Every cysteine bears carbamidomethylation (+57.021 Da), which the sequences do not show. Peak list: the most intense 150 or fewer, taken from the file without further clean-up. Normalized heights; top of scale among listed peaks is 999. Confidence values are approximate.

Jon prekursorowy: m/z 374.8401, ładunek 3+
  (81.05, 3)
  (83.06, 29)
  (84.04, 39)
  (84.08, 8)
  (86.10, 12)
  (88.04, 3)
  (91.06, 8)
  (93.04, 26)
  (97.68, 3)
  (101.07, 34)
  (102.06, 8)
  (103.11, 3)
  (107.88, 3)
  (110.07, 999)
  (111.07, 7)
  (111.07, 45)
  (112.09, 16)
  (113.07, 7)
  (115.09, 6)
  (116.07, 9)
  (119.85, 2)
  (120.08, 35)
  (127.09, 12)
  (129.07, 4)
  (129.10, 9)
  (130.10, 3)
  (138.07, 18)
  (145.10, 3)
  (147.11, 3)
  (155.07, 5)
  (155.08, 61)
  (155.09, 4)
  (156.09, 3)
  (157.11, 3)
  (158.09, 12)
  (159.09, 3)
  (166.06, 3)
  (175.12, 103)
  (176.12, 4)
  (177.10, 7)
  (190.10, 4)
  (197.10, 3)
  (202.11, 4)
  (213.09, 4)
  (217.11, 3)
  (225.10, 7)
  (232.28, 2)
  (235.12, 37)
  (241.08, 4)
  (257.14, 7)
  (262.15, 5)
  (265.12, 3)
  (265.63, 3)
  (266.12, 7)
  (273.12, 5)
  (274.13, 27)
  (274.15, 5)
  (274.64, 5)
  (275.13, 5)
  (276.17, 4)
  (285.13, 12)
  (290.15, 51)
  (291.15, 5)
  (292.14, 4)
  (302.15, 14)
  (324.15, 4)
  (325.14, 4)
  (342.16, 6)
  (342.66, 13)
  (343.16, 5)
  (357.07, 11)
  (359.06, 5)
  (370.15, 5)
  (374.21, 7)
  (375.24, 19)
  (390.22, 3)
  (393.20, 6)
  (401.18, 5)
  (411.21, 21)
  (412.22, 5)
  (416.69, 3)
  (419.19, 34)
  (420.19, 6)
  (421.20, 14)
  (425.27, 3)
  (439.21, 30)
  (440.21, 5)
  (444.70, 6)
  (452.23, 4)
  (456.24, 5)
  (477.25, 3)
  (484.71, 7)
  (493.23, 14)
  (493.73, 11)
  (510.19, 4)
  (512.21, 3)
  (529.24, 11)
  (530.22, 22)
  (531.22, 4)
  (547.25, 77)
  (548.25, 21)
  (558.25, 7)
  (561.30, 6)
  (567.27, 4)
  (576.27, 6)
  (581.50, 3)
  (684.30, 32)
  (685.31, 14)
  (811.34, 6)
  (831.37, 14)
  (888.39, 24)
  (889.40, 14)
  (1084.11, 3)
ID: HPGFHQEDR
Match confidence: confident
Formula: C48H67N17O15; Calculated monoisotopic mass: 1121.5003 Da; Error: -1.6 ppm; Explained intensity: 85%; Cleavages seen: 8 of 8; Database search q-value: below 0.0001; Protein: Filaggrin (FLG, P20930); Position in protein: 1308-1316; Order not shown by the fragments: none
Fragment annotation: {"84.04": "imm E-H2O", "88.04": "imm D", "101.07": "imm Q", "102.06": "imm E", "110.07": "imm H", "111.07": "imm H isotope", "112.09": "imm R-NH3", "120.08": "imm F", "127.09": "internal PG-CO", "155.08": "internal PG", "156.09": "internal PG isotope", "157.11": "y1-H2O", "158.09": "y1-NH3", "175.12": "y1", "176.12": "y1 isotope", "217.11": "b2-H2O", "235.12": "b2", "257.14": "internal FH-CO", "265.12": "y4-H2O++", "266.12": "internal HQ", "273.12": "y2-NH3", "274.13": "y4++", "285.13": "internal FH", "290.15": "y2", "291.15": "y2 isotope", "292.14": "b3", "302.15": "internal PGF", "342.16": "internal GFH", "342.66": "y5++", "343.16": "y5++ isotope", "401.18": "y3-H2O", "411.21": "a4", "412.22": "a4 isotope", "419.19": "y3", "420.19": "y3 isotope", "421.20": "b4-H2O", "439.21": "b4", "440.21": "b4 isotope", "444.70": "y7++", "484.71": "y8-NH3++", "493.23": "y8++", "493.73": "y8++ isotope", "510.19": "internal HQED", "529.24": "y4-H2O", "530.22": "y4-NH3", "531.22": "y4-NH3 isotope", "547.25": "y4", "548.25": "y4 isotope", "558.25": "b5-H2O", "567.27": "internal PGFHQ", "576.27": "b5", "684.30": "y5", "685.31": "y5 isotope", "831.37": "y6", "888.39": "y7", "889.40": "y7 isotope"}

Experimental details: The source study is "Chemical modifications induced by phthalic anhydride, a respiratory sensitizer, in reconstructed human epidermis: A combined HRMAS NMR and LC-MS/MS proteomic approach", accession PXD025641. Biological source: Homo sapiens. Sample details: material: reconstructed human epidermis; treatment: phthalic anhydride (13C). The peptides result from digestion with trypsin. Recorded on Q Exactive HF.